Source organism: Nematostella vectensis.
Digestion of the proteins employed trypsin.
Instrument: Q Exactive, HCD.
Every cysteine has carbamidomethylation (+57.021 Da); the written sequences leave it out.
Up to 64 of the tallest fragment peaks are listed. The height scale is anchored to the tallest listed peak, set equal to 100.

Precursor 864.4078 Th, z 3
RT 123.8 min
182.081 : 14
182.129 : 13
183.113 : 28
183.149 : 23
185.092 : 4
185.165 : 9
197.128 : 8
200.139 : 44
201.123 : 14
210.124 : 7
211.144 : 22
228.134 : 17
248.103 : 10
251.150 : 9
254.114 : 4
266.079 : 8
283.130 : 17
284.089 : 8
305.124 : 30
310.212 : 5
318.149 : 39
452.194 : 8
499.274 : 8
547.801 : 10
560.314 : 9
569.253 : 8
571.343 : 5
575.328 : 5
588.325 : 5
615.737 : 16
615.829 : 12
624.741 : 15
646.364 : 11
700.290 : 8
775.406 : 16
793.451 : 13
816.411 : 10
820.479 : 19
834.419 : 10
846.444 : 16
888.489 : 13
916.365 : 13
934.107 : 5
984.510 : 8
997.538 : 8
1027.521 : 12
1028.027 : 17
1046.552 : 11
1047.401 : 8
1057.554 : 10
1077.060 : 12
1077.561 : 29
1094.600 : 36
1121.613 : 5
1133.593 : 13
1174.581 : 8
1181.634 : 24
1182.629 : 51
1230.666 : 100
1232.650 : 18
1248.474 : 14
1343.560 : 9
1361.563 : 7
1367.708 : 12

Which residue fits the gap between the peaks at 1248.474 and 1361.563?
The interval measures 113.089 and matches leucine or isoleucine (L/I), residue mass 113.084.

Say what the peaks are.
- y4, 575.328
- y5 +A, 646.364
- y6 +E, 775.406
- y7 +L, 888.489
- y9 +SA, 1046.552
- y10 +S, 1133.593
- y11^2+ +P, 615.829
- b2 +SL, 201.123
- b5 +CHA, 569.253
- b6 +M, 700.290
- b8 +SE, 916.365
- b9 +M, 1047.401
- b11 +NS, 1248.474
- b11^2+, 624.741
- b12 +I, 1361.563
- b2-18, 183.113
- b11-18^2+, 615.737
- b12-18, 1343.560

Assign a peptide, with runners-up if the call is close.
SLCHAMSEMNSIPSSALEAWLTR
Match confidence: very high, 99%
Other possibilities: none

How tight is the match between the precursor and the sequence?
Expected m/z 864.4065; deviation +1.4 ppm.